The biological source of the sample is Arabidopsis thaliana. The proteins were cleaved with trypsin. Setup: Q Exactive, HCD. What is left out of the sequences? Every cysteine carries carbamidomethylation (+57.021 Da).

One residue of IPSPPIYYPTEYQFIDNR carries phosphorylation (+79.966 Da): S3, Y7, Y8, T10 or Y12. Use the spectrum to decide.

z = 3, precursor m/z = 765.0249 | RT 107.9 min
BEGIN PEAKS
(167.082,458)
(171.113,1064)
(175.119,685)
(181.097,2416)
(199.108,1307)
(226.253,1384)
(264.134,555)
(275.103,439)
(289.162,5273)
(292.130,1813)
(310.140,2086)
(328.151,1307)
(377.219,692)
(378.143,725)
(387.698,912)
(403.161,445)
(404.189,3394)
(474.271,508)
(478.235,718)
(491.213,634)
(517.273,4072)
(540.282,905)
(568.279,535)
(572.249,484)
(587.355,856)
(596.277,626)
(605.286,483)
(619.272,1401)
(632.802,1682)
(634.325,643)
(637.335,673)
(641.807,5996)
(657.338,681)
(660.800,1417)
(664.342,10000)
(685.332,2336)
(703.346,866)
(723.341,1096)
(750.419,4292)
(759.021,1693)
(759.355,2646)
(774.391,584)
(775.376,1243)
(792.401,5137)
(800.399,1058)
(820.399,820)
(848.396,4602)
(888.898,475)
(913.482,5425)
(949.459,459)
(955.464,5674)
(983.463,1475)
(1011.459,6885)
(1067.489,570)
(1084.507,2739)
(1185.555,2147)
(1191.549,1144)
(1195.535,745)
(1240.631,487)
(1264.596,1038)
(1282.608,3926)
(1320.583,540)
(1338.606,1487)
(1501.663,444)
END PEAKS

It is S3, and not Y7, that fits b3 at 378.143, b5 at 572.249 and b6 at 685.332. b6 at 685.332, y11^2 at 723.341 and b7 at 848.396 can be matched with the modification on S3, but not with it on Y8. Placement on S3 fits y10^2 at 641.807, b7 at 848.396 and b8 at 1011.459; placement on T10 does not. Position of the modification: S3. Written out: IPS(ph)PPIYYPTEYQFIDNR.

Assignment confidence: confident, 98%
Identified fragments: {"internal PT-CO": 171.11, "y1": 175.12, "internal PT-H2O": 181.10, "internal PT": 199.11, "internal YQ-CO": 264.13, "y2": 289.16, "internal YQ": 292.13, "internal PTE-H2O": 310.14, "internal PTE": 328.15, "b4-H3PO4": 377.22, "b3": 378.14, "y6-H2O^2": 387.70, "y3": 404.19, "b5-H3PO4": 474.27, "y7^2": 478.24, "internal YPTE": 491.21, "y4": 517.27, "b5": 572.25, "b6-H3PO4": 587.36, "internal PTEYQ": 619.27, "y10-H2O^2": 632.80, "internal PPIYY": 634.33, "y10^2": 641.81, "a6": 657.34, "y5": 664.34, "b6": 685.33, "y11^2": 723.34, "b7-H3PO4": 750.42, "parent-H2O^3": 759.02, "parent-NH3^3": 759.36, "y6-H2O": 774.39, "y6-NH3": 775.38, "y6": 792.40, "a7": 820.40, "b7": 848.40, "b8-H3PO4": 913.48, "y15-H2O^2": 949.46, "y7": 955.46, "a8": 983.46, "b8": 1011.46, "y8-NH3": 1067.49, "y8": 1084.51, "y9": 1185.56, "b10-H2O": 1191.55, "b11-H3PO4": 1240.63, "y10-H2O": 1264.60, "y10": 1282.61, "b11-H2O": 1320.58, "b11": 1338.61, "b12": 1501.66}